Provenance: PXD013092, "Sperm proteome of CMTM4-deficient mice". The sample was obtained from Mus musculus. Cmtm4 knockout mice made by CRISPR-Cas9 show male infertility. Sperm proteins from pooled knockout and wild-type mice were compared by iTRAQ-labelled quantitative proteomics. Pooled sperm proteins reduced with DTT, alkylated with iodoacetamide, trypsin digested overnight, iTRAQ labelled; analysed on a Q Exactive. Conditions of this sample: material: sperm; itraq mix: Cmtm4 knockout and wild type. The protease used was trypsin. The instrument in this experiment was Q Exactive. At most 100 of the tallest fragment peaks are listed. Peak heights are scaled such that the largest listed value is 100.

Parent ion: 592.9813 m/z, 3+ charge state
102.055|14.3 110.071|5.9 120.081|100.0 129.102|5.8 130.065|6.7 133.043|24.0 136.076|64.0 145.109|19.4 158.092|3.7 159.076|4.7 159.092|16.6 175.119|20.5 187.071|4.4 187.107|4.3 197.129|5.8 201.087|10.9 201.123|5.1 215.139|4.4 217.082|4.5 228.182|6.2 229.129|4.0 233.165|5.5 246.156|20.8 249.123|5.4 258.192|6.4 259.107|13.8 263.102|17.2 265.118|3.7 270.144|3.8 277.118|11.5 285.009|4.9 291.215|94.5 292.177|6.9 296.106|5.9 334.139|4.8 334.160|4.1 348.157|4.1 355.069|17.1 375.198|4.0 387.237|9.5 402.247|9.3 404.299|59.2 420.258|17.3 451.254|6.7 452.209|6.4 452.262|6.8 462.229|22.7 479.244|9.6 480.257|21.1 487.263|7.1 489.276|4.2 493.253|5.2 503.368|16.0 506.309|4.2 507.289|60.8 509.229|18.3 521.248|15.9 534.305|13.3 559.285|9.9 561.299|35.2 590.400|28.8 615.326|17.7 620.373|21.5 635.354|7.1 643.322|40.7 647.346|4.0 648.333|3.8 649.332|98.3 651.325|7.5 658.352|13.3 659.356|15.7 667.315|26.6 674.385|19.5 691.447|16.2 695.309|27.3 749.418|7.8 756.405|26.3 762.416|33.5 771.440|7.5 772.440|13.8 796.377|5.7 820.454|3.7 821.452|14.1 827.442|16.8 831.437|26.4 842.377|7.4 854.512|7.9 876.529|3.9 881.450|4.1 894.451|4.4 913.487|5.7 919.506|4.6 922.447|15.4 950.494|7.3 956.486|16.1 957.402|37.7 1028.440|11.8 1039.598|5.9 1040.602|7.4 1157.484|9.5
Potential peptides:
  (+144.10)-TSFYLAEFLVSEAR | confident, 99%
PTMs: an iTRAQ 4-plex tag on the N-terminus | Theoretical neutral mass: 1775.9216 Da | Explained intensity: 32% | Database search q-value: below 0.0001 | Source protein: Gamma-glutamyl hydrolase (Ggh, Q9Z0L8) | Protein positions: 266-279 | Taxon: Mus musculus
Annotation:
102.06 E immonium
120.08 F immonium
136.08 Y immonium
145.11 intact tag
158.09 y1-NH3
175.12 y1
229.13 y2-NH3
246.16 b1
348.16 internal-AEF
375.20 y3
452.26 a3
462.23 y4
480.26 b3
561.30 y5
615.33 a4
643.32 b4
674.39 y6
756.41 b5
821.45 y7
827.44 b6
950.49 y8
956.49 b7